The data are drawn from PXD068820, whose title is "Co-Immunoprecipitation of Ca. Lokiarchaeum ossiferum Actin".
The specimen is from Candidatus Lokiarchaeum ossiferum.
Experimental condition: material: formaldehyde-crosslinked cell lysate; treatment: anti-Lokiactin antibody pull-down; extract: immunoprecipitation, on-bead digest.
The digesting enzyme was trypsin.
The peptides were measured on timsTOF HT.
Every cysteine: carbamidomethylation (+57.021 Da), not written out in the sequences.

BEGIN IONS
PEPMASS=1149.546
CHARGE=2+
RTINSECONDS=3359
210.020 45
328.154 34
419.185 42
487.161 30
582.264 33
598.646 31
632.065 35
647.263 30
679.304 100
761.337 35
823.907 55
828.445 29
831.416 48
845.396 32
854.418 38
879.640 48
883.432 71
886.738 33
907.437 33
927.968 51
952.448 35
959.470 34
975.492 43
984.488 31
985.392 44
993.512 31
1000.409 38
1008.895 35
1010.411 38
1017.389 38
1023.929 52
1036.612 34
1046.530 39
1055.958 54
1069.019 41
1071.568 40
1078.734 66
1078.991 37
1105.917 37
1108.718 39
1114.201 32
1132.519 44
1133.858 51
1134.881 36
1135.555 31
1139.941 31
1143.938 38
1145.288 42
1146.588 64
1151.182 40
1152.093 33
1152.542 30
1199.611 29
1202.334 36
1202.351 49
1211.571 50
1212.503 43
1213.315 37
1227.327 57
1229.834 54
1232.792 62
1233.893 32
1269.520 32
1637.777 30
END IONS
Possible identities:
* SDDESLIVVYENVGVPYEDR - 60%
* DSGKGWITAEYDM(ox)LPRATDR - 15%
Another sequence also explains some of the peaks.
Ion assignments, assuming the first: 679.304 -> y5, 419.185 -> y3, 761.337 -> y6-NH3, 647.263 -> b6